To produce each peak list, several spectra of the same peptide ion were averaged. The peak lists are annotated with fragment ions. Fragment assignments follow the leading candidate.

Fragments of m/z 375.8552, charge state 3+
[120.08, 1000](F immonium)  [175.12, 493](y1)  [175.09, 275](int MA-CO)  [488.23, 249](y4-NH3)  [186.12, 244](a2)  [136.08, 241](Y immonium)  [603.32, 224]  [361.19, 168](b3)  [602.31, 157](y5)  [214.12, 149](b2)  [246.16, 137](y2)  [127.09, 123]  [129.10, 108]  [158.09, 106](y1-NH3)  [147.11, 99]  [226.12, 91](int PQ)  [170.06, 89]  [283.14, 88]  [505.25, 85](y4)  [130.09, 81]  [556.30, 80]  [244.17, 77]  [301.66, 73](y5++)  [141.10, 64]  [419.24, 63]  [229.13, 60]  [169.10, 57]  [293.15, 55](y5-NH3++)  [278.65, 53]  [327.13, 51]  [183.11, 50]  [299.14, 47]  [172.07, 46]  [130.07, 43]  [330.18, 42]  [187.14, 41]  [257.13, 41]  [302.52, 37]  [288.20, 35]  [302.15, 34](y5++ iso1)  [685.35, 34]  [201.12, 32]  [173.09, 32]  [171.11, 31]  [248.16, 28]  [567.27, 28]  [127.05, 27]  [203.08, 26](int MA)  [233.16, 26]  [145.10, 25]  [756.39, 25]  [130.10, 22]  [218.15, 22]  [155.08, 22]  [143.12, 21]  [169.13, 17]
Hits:
1) NVFYPQMAR 0.99
Molecular formula: C51H76N14O13S | Intensity explained: 63% | Bonds covered: 6 of 8 | Species: Escherichia coli

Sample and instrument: The sample was prepared from Escherichia coli. The data were collected using HCD fragmentation.